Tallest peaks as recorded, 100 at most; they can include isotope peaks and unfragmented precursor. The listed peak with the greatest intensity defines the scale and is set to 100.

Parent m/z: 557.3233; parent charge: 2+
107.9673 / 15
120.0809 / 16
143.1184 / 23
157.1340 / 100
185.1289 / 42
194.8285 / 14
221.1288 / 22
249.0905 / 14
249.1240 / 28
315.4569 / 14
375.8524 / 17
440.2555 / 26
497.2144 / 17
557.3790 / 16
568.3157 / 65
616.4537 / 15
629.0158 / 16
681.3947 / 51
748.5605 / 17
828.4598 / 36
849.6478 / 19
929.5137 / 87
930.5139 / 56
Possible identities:
  AITFLQSATR[Label:13C(6)] (99%)
Elemental formula: C43[13C]6H82N14O15
Matched intensity: 73%
Bonds covered: 5 of 9
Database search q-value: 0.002
Organism: Homo sapiens
Residues whose order the peaks leave open: A1-I2, S7-R10
Assigned peaks: 440.2555: y4+ | 568.3157: y5+ | 681.3947: y6+ | 828.4598: y7+ | 929.5137: y8+ | 185.1289: b2+ | 157.1340: a2+ | 221.1288: internal TF-CO | 249.1240: internal TF | 120.0809: immonium F | 930.5139: y8+ 13C

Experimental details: The analysed material came from Homo sapiens. The peptides come from proteins digested with trypsin. Spectra were acquired by HCD fragmentation; the instrument was Q Exactive.